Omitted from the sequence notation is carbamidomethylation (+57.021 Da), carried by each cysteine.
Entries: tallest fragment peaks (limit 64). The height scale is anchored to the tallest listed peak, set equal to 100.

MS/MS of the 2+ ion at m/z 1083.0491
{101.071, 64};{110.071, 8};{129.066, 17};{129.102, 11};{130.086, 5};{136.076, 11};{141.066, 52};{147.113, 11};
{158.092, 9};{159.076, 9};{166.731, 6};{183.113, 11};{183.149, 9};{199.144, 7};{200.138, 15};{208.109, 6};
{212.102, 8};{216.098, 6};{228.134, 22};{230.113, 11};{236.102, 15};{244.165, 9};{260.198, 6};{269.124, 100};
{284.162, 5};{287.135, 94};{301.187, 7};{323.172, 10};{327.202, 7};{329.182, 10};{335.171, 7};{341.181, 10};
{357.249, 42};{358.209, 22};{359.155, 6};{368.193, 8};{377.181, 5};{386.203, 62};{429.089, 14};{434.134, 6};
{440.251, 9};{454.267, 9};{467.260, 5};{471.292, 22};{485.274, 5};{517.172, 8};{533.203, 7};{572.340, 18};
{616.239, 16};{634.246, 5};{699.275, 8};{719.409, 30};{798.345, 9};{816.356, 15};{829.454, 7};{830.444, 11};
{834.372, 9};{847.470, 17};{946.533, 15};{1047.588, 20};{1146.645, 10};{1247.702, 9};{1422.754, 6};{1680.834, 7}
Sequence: (+43.01)-GTQVVGSDMTVTVQFTNPLK
Confidence in the match: secure
Molecular formula: C93H153N25O32S | Theoretical neutral mass: 2164.0834 Da | Intensity explained: 33% | Cleavages seen: 11 of 19 | Precursor neutral mass: 2164.084 Da | Order taken from the database: G1-M9
Fragment ions: y1 (147.11); y2 (260.20); y3 (357.25); y4 (471.29); y5 (572.34); y6 (719.41); y7 (847.47); y8 (946.53); y9 (1047.59); y10 (1146.65); y11 (1247.70); y1-18 (129.10); y1-17 (130.09); y4-17 (454.27); y7-18 (829.45); y7-17 (830.44); internal QVV (327.20); internal TQV (329.18); internal VGSD (359.16); internal QFT (377.18); immonium Q (101.07)

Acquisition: The sample comes from Homo sapiens. Recorded for this sample: clinical group: histologically normal; time: adult; material: platelets; extract: SDS-PAGE gel protein fractionation; method: gel fractionation, LTQ Orbitrap Velos; fraction: 32. Fragmentation used: HCD.